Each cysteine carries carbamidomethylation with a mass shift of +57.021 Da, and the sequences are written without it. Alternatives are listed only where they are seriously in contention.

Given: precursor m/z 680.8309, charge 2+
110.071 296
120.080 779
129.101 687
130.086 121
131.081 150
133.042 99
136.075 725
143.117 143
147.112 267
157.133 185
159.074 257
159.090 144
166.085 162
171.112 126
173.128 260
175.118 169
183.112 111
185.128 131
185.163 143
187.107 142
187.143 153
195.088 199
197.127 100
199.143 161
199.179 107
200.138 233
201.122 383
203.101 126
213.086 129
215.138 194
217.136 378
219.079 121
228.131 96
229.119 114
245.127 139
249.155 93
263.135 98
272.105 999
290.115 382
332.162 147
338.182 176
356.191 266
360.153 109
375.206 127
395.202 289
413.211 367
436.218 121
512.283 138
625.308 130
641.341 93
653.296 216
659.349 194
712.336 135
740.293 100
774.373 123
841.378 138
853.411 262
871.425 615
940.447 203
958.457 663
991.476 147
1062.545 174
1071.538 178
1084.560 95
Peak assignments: 356.191 is y3 +HTV, 413.211 is y4 +G, 512.283 is y5 +V, 659.349 is y6 +F, 774.373 is y7 +D, 871.425 is y8 +P, 436.218 is y8(2+), 958.457 is y9 +S, 1071.538 is y10 +I, 159.074 is b2 +AS, 290.115 is b3 +M, 201.122 is y2-H2O, 338.182 is y3-H2O, 395.202 is y4-H2O, 641.341 is y6-H2O, 853.411 is y8-H2O, 940.447 is y9-H2O, 272.105 is b3-H2O, 131.081 is a2, 195.088 is GH internal, 213.086 is PD internal, 219.079 is SM internal, 332.162 is SMI internal, 360.153 is PDF internal, 653.296 is PDFVGH internal, 110.071 is imm. H, 120.080 is imm. F
What it could be:
1. ASMISPDFVGHTV - 99%
Modifications: none | Chemical formula: C60H93N15O19S | Calculated monoisotopic mass: 1359.6493 Da | Intensity explained: 54% | Bond coverage: 9 of 12 | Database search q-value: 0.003 | Precursor neutral mass: 1359.647 Da | Order taken from the database: A1-S2, H11-V13

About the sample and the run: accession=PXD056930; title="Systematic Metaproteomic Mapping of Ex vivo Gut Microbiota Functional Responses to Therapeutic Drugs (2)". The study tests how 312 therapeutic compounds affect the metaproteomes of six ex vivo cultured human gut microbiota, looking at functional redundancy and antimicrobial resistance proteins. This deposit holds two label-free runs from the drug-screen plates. The sample: organism: human gut metagenome; material: feces (ex vivo cultured gut microbiota). The protease here was trypsin. Acquired on Orbitrap Exploris 480 with HCD.